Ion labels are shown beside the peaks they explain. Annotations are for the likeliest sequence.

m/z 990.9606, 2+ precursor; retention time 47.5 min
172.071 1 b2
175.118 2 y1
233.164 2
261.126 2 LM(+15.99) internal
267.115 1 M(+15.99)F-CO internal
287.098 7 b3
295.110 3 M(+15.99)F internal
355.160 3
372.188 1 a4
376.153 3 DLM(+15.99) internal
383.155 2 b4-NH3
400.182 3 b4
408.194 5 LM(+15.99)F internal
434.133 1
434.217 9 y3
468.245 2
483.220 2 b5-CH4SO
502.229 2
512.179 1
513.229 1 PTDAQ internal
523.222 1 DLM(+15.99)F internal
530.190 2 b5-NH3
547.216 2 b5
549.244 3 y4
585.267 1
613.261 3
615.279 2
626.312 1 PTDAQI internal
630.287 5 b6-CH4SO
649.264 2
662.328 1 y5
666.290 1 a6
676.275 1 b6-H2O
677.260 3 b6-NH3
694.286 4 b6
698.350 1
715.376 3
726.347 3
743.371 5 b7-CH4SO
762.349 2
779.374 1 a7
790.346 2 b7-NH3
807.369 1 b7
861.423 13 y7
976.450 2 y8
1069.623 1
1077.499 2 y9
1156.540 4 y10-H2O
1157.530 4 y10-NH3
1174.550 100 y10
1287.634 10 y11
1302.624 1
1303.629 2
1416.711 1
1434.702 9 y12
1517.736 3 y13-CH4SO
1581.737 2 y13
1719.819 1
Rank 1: GNDLM(+15.99)FIPTDAQIDQMR (very high)
PTMs: oxidation on M5
Calculated mass: 1979.9081 Da
Precursor mass error: -0.7 ppm
Bonds covered: 13 of 16
Order taken from the database: G1-N2, A11-Q12, Q15-M16

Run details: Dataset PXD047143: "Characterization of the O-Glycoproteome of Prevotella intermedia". Sample from Prevotella intermedia ATCC 25611 = DSM 20706. Sample conditions: strain: ATCC 25611. The digestion used trypsin. Run on Orbitrap Fusion Lumos.